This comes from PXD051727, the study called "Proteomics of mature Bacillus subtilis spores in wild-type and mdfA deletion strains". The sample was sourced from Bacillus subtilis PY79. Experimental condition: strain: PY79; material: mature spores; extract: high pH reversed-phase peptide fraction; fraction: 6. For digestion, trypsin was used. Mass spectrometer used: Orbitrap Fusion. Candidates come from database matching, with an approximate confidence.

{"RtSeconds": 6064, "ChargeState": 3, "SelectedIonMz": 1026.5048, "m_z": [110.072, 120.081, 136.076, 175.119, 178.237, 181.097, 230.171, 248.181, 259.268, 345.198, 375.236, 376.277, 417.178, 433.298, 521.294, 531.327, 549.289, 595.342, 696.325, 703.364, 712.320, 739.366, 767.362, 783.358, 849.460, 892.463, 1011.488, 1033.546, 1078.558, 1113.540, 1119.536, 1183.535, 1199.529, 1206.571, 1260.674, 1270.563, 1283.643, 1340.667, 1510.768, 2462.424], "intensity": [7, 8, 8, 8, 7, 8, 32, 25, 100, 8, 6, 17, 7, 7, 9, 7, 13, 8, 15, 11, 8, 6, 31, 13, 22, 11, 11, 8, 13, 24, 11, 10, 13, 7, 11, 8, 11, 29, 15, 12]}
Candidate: [TMT6plex]-DGFM[Oxidation]APFGDSPTVGIGGITM[Dioxidation]GGGFGVLSR, probability 85%
Modifications: a TMT 6/10/11-plex tag on the N-terminus, oxidation on M4 and dioxidation on M20; Chemical formula: C132[13C]4H210N33[15N]O43S2; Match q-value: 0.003; Protein match: Uncharacterized FAD-linked oxidoreductase YvdP (yvdP, O06997); Measured neutral mass: 3076.493 Da; Stretches of unproven order: G2-F3, P6-F7, G8-D9, P11-V13, G14-I15, G17-I18, T19-M20, G21-F24, G25-V26, L27-S28
Peaks accounted for: 175.119 = y1 | 375.236 = y3 | 531.327 = y5 | 849.460 = y9 | 1113.540 = y11 | 1283.643 = y13 | 1340.667 = y14 | 1510.768 = y16 | 345.198 = b1 | 549.289 = b3 | 696.325 = b4 | 767.362 = b5 | 1011.488 = b7 | 1183.535 = b9 | 1270.563 = b10 | 703.364 = b5-CH4SO | 1119.536 = b9-CH4SO | 1206.571 = b10-CH4SO | 521.294 = a3 | 739.366 = a5 | 417.178 = int(PFGD) | 120.081 = F immonium | 230.171 = intact tag